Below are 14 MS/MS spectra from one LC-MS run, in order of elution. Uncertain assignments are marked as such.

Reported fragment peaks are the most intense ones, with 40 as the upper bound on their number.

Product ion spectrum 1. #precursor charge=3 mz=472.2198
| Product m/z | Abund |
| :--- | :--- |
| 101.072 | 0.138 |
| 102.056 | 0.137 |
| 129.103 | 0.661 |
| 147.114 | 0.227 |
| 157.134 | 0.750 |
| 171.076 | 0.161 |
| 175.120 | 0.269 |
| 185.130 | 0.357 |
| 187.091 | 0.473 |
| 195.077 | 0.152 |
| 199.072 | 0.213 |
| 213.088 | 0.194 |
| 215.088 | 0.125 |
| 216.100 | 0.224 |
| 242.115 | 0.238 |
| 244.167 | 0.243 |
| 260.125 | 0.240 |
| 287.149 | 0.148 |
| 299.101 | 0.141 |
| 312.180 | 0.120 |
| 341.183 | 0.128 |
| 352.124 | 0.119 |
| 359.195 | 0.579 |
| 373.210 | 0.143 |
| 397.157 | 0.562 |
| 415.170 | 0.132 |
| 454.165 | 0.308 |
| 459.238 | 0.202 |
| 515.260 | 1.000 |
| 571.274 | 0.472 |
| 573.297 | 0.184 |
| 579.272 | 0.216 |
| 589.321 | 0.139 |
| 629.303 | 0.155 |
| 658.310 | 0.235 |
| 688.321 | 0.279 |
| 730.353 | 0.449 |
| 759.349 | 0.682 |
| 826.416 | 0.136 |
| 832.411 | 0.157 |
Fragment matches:
m/z 101.072: Imm-Q
m/z 102.056: Imm-E
m/z 175.120: y1
m/z 213.088: a2
m/z 287.149: y5++
m/z 312.180: y2
m/z 459.238: y8++
m/z 573.297: y5
m/z 579.272: y10-NH3++
m/z 688.321: y6
Rank 1: (pyro)-QEQETKDGGFHR (90%)
Further peaks fit a co-eluting peptide: ALTSPDPDK, 2+, precursor 472.24. Ions: y1 147.114, b2 185.130, y3 359.195, b4 373.210, y5 571.274, y6 658.310

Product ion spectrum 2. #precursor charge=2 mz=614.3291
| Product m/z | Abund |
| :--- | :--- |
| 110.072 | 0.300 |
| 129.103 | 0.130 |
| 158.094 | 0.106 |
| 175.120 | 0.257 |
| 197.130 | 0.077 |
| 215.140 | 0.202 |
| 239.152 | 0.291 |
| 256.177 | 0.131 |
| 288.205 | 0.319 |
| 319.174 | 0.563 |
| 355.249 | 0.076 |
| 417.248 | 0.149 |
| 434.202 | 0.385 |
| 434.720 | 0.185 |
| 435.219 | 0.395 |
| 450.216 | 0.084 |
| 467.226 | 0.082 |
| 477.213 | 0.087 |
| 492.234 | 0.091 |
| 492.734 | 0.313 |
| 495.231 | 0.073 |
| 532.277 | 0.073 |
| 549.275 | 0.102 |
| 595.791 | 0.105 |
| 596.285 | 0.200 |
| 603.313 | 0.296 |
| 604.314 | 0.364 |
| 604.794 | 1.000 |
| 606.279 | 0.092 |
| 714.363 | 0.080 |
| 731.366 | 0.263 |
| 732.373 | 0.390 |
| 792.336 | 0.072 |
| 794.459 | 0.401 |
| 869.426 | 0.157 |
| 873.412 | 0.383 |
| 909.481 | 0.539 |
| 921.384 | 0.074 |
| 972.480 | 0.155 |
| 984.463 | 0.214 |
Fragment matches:
m/z 158.094: y1-NH3
m/z 175.120: y1
m/z 239.152: b2-NH3
m/z 256.177: b2
m/z 319.174: y3
m/z 355.249: b3
m/z 434.202: y4
m/z 794.459: b8
m/z 873.412: y9
m/z 909.481: b9
m/z 972.480: y10
Rank 1: VRVPAGVDDGSR (90%)

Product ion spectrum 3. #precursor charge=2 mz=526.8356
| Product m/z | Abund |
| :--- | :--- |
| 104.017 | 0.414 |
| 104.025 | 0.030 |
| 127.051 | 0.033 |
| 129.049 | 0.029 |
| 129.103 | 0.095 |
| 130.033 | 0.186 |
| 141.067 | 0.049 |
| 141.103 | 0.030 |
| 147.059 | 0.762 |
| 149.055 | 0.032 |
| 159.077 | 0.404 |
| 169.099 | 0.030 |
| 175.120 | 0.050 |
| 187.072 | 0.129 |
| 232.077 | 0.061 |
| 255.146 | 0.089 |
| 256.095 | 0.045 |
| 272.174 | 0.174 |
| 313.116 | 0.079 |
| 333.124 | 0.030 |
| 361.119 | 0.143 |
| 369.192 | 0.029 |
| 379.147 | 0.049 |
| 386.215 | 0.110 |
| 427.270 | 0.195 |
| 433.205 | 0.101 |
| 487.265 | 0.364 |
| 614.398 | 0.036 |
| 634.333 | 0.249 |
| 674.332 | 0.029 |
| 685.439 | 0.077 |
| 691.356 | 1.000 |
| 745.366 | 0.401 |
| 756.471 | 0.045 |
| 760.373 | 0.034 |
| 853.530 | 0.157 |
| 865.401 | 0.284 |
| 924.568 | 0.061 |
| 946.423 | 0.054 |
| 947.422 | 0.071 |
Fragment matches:
m/z 175.120: y1
m/z 427.270: y9++
m/z 614.398: y6
m/z 685.439: y7
m/z 756.471: y8
m/z 853.530: y9
m/z 924.568: y10
Rank 1: KAPAAALGVVR (90%)

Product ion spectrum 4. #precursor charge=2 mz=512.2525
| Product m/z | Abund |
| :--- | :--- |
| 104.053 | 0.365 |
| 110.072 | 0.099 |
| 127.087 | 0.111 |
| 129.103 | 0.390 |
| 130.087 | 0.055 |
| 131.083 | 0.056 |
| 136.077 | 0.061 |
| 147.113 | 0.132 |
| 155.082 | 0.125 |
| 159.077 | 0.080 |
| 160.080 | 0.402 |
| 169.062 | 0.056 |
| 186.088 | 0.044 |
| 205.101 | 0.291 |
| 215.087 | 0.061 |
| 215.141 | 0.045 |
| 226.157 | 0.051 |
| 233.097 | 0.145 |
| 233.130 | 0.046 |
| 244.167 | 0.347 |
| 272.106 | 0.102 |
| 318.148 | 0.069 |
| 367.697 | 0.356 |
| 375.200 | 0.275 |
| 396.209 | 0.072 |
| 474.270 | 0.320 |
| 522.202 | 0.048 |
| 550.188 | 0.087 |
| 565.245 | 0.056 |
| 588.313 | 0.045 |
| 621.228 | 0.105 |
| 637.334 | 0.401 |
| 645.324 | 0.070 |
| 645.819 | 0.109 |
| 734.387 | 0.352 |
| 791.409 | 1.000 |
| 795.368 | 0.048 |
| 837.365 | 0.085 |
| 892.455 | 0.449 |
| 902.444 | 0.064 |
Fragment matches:
m/z 104.053: Imm-M
m/z 127.087: internal GP-CO
m/z 131.083: internal TG-CO
m/z 136.077: Imm-Y
m/z 155.082: internal GP
m/z 159.077: internal TG
m/z 205.101: a2
m/z 215.087: b2-H2O
m/z 233.097: b2
m/z 272.106: b3-H2O
m/z 318.148: internal GPY
m/z 367.697: y6++
m/z 375.200: y3
m/z 396.209: y7++
m/z 474.270: y4
m/z 637.334: y5
m/z 734.387: y6
m/z 791.409: y7
m/z 892.455: y8
Rank 1: MTGPYVARE (99%)

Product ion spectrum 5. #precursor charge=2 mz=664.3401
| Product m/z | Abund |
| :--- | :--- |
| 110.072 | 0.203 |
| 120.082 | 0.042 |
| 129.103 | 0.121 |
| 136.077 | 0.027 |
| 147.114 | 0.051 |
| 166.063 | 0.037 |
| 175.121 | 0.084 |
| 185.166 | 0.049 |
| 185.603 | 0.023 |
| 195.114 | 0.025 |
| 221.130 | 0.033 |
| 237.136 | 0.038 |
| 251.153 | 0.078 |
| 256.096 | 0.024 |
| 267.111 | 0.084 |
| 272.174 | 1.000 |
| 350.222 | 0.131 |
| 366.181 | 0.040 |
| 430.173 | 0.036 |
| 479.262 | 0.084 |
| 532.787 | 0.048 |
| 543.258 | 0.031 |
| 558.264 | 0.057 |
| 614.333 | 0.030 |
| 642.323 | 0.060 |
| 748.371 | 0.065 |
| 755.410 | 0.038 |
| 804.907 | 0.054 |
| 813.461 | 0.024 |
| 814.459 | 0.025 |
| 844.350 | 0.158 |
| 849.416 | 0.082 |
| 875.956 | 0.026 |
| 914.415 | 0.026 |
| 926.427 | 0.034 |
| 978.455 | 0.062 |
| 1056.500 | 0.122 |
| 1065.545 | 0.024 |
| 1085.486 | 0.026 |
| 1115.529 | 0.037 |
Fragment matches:
m/z 110.072: Imm-H
m/z 136.077: Imm-Y
m/z 175.121: y1
m/z 185.166: a2
m/z 237.136: internal VH
m/z 267.111: internal HE
m/z 272.174: y2
m/z 350.222: b3
m/z 366.181: internal VHE
m/z 430.173: internal HEY
m/z 479.262: b4
m/z 543.258: internal HEYL
m/z 558.264: y9++
m/z 614.333: a5
m/z 642.323: b5
m/z 755.410: b6
m/z 849.416: y7
m/z 978.455: y8
m/z 1056.500: b9
m/z 1115.529: y9
Rank 1: LVHEYLDADPR (99%)

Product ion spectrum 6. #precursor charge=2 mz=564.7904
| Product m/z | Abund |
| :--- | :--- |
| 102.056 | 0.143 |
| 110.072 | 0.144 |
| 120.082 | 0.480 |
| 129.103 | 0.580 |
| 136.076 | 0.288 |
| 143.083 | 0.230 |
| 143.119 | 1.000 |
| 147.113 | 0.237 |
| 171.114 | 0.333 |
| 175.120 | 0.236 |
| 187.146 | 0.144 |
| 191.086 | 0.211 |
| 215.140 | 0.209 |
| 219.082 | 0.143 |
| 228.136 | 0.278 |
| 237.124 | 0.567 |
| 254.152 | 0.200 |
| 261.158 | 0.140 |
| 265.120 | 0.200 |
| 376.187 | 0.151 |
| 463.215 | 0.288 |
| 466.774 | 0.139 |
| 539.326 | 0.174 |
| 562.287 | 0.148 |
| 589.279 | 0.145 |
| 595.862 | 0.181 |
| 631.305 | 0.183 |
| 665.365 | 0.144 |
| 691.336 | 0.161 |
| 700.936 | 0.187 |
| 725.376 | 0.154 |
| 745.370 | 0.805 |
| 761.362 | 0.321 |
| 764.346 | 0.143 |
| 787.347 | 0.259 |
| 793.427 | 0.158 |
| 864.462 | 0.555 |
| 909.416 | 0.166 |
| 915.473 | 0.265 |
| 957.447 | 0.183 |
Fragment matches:
m/z 102.056: Imm-E
m/z 120.082: Imm-F
m/z 136.076: Imm-Y
m/z 175.120: y1
m/z 237.124: a2
m/z 265.120: b2
m/z 665.365: y5
m/z 793.427: y6
m/z 864.462: y7
Rank 1: TYAQETLFR (99%)

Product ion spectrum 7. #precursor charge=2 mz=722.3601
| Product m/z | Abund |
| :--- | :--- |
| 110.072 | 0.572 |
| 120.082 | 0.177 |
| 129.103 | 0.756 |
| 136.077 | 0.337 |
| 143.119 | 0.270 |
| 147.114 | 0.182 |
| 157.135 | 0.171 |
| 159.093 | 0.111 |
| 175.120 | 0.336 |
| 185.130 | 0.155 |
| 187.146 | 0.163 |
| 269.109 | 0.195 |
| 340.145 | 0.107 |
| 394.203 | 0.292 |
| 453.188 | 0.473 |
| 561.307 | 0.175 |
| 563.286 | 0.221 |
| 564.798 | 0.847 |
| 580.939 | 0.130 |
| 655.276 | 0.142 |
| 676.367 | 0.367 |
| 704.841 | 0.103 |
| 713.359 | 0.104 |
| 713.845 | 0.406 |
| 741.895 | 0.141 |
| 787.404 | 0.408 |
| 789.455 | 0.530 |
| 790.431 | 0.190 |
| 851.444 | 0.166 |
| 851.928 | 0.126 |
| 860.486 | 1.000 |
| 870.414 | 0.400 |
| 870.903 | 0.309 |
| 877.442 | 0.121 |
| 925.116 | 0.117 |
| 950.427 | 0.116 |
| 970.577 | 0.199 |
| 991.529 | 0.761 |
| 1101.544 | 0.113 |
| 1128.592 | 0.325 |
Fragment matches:
m/z 110.072: Imm-H
m/z 157.135: internal AL-CO
m/z 159.093: Imm-W
m/z 175.120: y1
m/z 185.130: internal AL
m/z 269.109: internal HM
m/z 340.145: internal HMA
m/z 453.188: b3
m/z 563.286: y5
m/z 564.798: y10++
m/z 655.276: b5
m/z 676.367: y6
m/z 713.359: precursor-H2O++
m/z 713.845: precursor-NH3++
m/z 789.455: y7
m/z 860.486: y8
m/z 991.529: y9
m/z 1128.592: y10
Rank 1: WEHMALITETGR (99%)

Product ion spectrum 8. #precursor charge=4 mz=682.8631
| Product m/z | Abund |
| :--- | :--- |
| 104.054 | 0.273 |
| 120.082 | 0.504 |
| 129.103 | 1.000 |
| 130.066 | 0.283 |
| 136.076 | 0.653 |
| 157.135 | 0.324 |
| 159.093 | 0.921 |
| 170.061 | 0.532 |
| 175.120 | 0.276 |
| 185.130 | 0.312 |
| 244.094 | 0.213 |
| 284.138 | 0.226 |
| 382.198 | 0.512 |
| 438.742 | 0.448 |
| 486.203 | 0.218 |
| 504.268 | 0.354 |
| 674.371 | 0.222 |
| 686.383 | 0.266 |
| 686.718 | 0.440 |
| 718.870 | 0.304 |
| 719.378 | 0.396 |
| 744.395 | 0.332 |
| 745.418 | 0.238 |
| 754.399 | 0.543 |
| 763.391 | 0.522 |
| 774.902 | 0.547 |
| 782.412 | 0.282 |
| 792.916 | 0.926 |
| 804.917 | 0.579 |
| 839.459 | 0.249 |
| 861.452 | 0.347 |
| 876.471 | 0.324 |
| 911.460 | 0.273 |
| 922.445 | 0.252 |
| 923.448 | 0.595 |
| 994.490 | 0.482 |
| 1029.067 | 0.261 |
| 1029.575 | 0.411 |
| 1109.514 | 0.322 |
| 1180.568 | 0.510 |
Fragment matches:
m/z 104.054: Imm-M
m/z 136.076: Imm-Y
m/z 175.120: y1
m/z 284.138: b5++
m/z 382.198: b7++
m/z 438.742: b8++
m/z 504.268: b9++
m/z 718.870: y12++
m/z 719.378: b13-H2O++
m/z 754.399: y13++
m/z 763.391: b7
m/z 804.917: y14++
m/z 861.452: y15++
m/z 876.471: b8
Rank 1: HRGDTPVIMLTAYDQDIDKLTGLR (90%)

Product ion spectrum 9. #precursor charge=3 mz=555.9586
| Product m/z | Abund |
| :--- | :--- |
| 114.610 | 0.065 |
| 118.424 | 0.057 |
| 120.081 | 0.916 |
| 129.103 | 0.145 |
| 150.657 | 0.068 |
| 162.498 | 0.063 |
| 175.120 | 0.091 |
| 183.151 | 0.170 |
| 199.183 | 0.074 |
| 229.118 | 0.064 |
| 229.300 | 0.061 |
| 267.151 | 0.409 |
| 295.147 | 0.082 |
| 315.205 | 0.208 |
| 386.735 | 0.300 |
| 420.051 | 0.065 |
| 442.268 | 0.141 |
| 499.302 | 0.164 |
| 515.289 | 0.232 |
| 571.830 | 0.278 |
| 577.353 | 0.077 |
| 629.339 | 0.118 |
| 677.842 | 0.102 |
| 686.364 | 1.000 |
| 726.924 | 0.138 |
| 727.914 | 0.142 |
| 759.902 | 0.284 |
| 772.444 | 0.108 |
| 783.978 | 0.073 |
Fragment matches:
m/z 120.081: Imm-F
m/z 175.120: y1
m/z 229.118: internal DI
m/z 267.151: a2
m/z 295.147: b2
m/z 386.735: y6++
m/z 515.289: y9++
m/z 571.830: y10++
m/z 629.339: y11++
m/z 677.842: y12-NH3++
m/z 686.364: y12++
m/z 759.902: y13++
Rank 1: FFNDIAADWAALRR (99%)

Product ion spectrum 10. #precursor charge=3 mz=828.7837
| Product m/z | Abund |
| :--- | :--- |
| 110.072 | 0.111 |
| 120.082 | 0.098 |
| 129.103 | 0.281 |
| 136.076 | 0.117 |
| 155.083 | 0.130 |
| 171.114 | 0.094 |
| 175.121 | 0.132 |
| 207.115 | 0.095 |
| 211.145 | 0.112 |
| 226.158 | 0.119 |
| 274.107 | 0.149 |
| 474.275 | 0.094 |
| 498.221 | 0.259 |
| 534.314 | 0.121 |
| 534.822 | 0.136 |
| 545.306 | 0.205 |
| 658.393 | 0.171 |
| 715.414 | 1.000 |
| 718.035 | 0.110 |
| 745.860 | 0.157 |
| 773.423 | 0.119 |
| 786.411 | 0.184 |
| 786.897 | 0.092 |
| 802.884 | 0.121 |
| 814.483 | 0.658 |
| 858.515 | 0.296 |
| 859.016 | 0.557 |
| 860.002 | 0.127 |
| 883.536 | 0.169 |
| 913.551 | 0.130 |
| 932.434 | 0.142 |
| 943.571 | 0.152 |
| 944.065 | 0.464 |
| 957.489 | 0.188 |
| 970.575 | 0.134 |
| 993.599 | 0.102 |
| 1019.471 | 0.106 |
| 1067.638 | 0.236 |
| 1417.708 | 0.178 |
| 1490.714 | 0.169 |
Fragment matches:
m/z 110.072: Imm-H
m/z 120.082: Imm-F
m/z 136.076: Imm-Y
m/z 155.083: internal PG
m/z 171.114: b2
m/z 175.121: y1
m/z 474.275: y4
m/z 534.314: y11++
m/z 545.306: y5
m/z 658.393: y6
m/z 715.414: y7
m/z 786.411: b15++
m/z 814.483: y8
m/z 913.551: y9
m/z 970.575: y10
m/z 1067.638: y11
m/z 1417.708: b13
Rank 1: LGDGLLFYHSVTNPGVVGLAEVAR (90%)

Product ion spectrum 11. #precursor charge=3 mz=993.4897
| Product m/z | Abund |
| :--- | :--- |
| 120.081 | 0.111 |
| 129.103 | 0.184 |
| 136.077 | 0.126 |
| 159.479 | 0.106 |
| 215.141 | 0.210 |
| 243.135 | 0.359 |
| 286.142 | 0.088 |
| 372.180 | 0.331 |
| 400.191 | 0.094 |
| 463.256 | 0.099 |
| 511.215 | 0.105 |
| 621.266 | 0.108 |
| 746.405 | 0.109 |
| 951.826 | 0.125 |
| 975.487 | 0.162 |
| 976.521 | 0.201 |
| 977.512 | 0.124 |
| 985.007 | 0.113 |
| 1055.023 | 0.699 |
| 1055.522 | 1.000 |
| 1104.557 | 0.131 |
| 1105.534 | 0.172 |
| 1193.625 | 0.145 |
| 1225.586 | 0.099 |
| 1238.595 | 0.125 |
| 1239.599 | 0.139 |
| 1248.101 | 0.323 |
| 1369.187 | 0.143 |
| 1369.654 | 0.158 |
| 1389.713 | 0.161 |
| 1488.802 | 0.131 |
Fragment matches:
m/z 215.141: a2
m/z 243.135: b2
m/z 286.142: internal DAV
m/z 372.180: b3
m/z 621.266: internal PEQEH
m/z 976.521: y8
m/z 1055.023: y18++
m/z 1055.522: y18++ M+1
m/z 1104.557: y19++
m/z 1238.595: y22-H2O++
m/z 1389.713: y12
Rank 1: LEELGNDVPEQEHVQDAVELVLMESR (90%)

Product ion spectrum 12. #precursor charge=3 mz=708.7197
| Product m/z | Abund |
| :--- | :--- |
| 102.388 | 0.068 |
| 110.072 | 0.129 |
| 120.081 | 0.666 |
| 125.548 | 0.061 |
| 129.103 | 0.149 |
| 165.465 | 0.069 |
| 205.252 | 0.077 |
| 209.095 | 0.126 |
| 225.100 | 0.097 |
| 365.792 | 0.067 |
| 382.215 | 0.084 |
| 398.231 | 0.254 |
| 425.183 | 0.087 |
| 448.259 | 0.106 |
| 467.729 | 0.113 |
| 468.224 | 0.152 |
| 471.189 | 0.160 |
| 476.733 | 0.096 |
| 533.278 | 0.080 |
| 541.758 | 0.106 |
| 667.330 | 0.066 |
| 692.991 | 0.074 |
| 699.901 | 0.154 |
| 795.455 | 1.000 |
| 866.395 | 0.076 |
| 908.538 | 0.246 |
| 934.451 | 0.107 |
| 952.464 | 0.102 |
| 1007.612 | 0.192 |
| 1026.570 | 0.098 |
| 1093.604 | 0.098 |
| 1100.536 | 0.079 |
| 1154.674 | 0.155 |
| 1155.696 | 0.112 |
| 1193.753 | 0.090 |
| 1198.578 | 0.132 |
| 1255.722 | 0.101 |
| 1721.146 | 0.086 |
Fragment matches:
m/z 110.072: Imm-H
m/z 120.081: Imm-F
m/z 129.103: y1-H2O
m/z 209.095: b2-NH3
m/z 398.231: y7++
m/z 448.259: y4
m/z 471.189: b4-NH3
m/z 795.455: y7
m/z 908.538: y8
m/z 952.464: b9-H2O
m/z 1007.612: y9
m/z 1154.674: y10
m/z 1198.578: b11-H2O
m/z 1255.722: y11
Rank 1: QPFDPVNATFVIPHLFGPK (90%)

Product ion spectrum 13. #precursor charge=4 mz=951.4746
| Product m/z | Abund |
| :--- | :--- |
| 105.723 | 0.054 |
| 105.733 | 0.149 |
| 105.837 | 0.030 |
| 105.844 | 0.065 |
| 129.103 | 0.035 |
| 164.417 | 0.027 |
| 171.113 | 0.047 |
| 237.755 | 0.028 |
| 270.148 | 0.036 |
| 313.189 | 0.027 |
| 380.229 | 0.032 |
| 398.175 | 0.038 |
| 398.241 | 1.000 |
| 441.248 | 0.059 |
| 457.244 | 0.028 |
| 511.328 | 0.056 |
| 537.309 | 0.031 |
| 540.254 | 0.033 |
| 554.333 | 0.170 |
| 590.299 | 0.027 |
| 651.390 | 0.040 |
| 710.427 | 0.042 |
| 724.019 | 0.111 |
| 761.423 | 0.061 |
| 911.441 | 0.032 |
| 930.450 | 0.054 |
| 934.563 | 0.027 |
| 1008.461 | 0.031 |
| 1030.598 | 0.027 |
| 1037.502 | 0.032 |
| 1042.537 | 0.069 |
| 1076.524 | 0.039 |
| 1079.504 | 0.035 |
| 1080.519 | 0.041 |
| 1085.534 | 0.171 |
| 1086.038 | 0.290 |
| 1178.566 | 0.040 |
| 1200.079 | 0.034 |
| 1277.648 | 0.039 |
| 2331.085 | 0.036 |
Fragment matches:
m/z 129.103: y1-H2O
m/z 171.113: b2
m/z 724.019: y21+++
m/z 761.423: y7
m/z 1042.537: y10
m/z 1076.524: y21-H2O++
m/z 1079.504: b10
m/z 1085.534: y21++
m/z 1086.038: y21++ M+1
m/z 1178.566: b11
m/z 1277.648: b12
Rank 1: AVESPDGFYLVVEGGLPTIDGGNWGMVSGHPMLATTK (60%) or another sequence or form (40%)

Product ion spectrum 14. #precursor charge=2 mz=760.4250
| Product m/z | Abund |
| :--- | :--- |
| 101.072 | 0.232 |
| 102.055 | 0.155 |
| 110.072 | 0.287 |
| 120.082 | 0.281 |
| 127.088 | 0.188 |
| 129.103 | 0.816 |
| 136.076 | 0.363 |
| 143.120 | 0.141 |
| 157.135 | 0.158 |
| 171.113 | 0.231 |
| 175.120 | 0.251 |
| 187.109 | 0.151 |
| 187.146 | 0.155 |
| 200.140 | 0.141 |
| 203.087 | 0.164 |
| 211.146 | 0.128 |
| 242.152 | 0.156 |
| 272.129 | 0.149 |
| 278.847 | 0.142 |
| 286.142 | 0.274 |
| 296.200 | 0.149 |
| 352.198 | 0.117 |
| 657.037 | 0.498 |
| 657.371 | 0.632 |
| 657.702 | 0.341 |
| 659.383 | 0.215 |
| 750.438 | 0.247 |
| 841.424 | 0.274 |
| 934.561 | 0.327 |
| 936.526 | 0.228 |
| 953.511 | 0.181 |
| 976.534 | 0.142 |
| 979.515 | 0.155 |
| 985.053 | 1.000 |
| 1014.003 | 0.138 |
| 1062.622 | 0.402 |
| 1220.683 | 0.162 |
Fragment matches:
m/z 102.055: Imm-E
m/z 120.082: Imm-F
m/z 143.120: a2
m/z 171.113: b2
m/z 175.120: y1
m/z 750.438: y6
m/z 934.561: y8
m/z 936.526: b11-H2O
m/z 1062.622: y10
m/z 1220.683: y12
Rank 1: LGEGTGAALALFLMR (90%)

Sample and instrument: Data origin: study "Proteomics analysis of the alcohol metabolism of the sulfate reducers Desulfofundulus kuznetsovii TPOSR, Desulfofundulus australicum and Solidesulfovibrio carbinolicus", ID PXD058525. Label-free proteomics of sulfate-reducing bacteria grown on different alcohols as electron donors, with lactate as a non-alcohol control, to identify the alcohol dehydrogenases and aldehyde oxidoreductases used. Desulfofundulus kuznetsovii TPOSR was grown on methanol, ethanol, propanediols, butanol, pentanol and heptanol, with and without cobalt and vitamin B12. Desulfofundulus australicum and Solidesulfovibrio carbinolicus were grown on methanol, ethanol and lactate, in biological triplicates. Enzyme: trypsin. Fragmentation: HCD; instrument: Orbitrap Exploris 480.